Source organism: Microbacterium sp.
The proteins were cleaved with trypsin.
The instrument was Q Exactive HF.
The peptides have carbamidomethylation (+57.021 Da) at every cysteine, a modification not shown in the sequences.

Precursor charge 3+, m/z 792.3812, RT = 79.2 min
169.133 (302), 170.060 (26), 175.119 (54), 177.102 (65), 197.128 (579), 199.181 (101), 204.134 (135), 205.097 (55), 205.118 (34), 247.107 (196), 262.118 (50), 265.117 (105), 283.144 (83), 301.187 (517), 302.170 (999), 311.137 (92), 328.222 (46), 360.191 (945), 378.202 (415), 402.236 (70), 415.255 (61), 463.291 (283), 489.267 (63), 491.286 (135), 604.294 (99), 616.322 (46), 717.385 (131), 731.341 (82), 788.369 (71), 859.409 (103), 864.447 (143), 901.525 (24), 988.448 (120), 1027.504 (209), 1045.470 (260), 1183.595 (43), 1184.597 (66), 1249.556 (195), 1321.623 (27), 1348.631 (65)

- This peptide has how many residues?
  Peptide length = 23 residues.

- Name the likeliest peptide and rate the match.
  {"RGPYAADGAEGFGVYFIDSTPGK": 0.99}

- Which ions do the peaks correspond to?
  301.187	y3
1045.470	b11
1027.504	y9
1249.556	b13
864.447	y8
204.134	y2
717.385	y7
988.448	b10
859.409	b9
604.294	y6
731.341	b7
788.369	b8
402.236	y4
1348.631	b14
489.267	y5
262.118	int GFG
616.322	b6
1183.595	y11